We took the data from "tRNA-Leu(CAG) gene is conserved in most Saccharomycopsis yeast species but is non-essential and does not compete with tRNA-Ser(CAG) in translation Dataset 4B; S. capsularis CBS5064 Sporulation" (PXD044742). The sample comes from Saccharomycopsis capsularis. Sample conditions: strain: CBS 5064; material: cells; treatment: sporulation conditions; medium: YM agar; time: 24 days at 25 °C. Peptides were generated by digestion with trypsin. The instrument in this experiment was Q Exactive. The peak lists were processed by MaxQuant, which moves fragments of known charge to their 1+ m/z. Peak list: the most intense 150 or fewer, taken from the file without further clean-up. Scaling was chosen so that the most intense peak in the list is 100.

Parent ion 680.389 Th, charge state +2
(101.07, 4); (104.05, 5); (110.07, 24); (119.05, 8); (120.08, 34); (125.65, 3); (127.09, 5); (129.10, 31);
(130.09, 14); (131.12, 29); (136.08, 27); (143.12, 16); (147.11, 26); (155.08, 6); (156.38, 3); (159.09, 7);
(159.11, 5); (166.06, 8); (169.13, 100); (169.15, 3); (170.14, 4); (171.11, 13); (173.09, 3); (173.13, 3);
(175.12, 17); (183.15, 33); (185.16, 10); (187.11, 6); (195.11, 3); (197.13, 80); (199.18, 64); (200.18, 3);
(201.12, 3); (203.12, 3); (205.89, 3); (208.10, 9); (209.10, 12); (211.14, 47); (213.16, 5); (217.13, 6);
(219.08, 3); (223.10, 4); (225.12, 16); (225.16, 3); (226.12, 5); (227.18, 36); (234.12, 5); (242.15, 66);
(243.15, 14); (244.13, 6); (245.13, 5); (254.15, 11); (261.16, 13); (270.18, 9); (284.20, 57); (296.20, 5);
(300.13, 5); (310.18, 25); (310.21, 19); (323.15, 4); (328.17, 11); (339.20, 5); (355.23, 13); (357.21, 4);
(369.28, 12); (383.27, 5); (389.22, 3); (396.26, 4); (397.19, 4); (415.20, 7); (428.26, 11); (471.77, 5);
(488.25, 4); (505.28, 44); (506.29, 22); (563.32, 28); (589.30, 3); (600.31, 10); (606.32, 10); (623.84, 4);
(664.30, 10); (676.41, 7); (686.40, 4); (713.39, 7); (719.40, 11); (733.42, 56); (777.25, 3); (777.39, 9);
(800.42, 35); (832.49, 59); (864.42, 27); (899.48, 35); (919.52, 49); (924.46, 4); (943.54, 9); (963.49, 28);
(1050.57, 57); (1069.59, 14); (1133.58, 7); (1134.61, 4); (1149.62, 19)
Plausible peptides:
1. IPVMSVGLGP[Oxidation]VFK (very low)
Precursor neutral mass: 1358.763 Da
Explained peaks: 832.49 y8, 1050.57 y10, 733.42 y7, 919.52 y9, 211.14 b2, 120.08 immonium F, 183.15 a2, 129.10 y1-H2O, 563.32 y5, 147.11 y1, 506.29 y4, 1149.62 y11, 310.21 b3, 130.09 y1-NH3, 328.17 internal PVM, 270.18 internal VGL, 676.41 y6, 415.20 internal PVMS, 244.13 internal SVG, 226.12 internal SVG-H2O, 104.05 immonium M, 623.84 y12++, 357.21 internal SVGL